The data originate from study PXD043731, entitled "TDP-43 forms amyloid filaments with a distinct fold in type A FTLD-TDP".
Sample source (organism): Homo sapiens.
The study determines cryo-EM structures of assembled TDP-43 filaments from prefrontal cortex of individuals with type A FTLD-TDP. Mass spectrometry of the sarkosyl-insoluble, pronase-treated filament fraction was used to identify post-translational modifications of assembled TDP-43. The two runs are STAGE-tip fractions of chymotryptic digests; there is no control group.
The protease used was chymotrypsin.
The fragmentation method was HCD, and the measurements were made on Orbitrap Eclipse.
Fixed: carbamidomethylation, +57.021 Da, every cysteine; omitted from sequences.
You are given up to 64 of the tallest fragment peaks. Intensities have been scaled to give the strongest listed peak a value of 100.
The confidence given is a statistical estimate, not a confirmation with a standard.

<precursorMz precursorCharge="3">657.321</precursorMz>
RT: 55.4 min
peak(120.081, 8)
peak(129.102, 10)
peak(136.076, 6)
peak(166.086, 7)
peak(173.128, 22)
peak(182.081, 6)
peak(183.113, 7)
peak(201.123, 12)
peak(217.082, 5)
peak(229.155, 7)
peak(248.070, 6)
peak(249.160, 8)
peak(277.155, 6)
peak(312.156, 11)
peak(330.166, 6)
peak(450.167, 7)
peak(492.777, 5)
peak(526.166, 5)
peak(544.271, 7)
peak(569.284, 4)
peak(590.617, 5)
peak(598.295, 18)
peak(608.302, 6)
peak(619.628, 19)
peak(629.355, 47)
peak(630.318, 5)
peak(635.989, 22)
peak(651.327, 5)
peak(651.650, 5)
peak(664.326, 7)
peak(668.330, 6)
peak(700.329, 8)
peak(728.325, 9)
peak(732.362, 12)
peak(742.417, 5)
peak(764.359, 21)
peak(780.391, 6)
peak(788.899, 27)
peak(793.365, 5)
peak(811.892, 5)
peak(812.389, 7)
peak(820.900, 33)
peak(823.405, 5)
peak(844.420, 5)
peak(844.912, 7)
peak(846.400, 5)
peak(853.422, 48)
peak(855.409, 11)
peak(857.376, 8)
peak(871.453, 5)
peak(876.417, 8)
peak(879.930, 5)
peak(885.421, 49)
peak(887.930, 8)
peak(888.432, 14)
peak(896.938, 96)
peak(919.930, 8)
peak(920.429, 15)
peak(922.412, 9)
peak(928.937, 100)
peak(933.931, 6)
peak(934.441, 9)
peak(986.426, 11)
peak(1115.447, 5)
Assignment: LSELQRKEEEM(+15.99)RQMF
Confidence in the match: uncertain
Other contenders: LSELQRKEEEMRQM(+15.99)F (uncertain)
Species: Homo sapiens
Fragment annotation, taking the likeliest candidate:
peak(120.081, 8) imm F
peak(129.102, 10) ?
peak(136.076, 6) ?
peak(166.086, 7) y1
peak(173.128, 22) a2
peak(182.081, 6) ?
peak(183.113, 7) b2-H2O
peak(201.123, 12) b2
peak(217.082, 5) int SE
peak(229.155, 7) ?
peak(248.070, 6) ?
peak(249.160, 8) ?
peak(277.155, 6) ?
peak(312.156, 11) b3-H2O
peak(330.166, 6) b3
peak(450.167, 7) ?
peak(492.777, 5) b8 2+
peak(526.166, 5) ?
peak(544.271, 7) ?
peak(569.284, 4) ?
peak(590.617, 5) y13 3+
peak(598.295, 18) ?
peak(608.302, 6) ?
peak(619.628, 19) y14 3+
peak(629.355, 47) ?
peak(630.318, 5) ?
peak(635.989, 22) precursor-CH4SO 3+
peak(651.327, 5) precursor-H2O 3+
peak(651.650, 5) precursor-NH3 3+
peak(664.326, 7) y5-CH4SO
peak(668.330, 6) y10-CH4SO 2+
peak(700.329, 8) y10 2+
peak(728.325, 9) y5
peak(732.362, 12) y11-CH4SO 2+
peak(742.417, 5) ?
peak(764.359, 21) y11 2+
peak(780.391, 6) ?
peak(788.899, 27) y12-CH4SO 2+
peak(793.365, 5) y6-CH4SO
peak(811.892, 5) y12-H2O 2+
peak(812.389, 7) y12-NH3 2+
peak(820.900, 33) y12 2+
peak(823.405, 5) ?
peak(844.420, 5) ?
peak(844.912, 7) ?
peak(846.400, 5) ?
peak(853.422, 48) y13-CH4SO 2+
peak(855.409, 11) ?
peak(857.376, 8) y6
peak(871.453, 5) ?
peak(876.417, 8) y13-H2O 2+
peak(879.930, 5) ?
peak(885.421, 49) y13 2+
peak(887.930, 8) ?
peak(888.432, 14) ?
peak(896.938, 96) y14-CH4SO 2+
peak(919.930, 8) y14-H2O 2+
peak(920.429, 15) y14-NH3 2+
peak(922.412, 9) y7-CH4SO
peak(928.937, 100) y14 2+
peak(933.931, 6) ?
peak(934.441, 9) ?
peak(986.426, 11) y7
peak(1115.447, 5) y8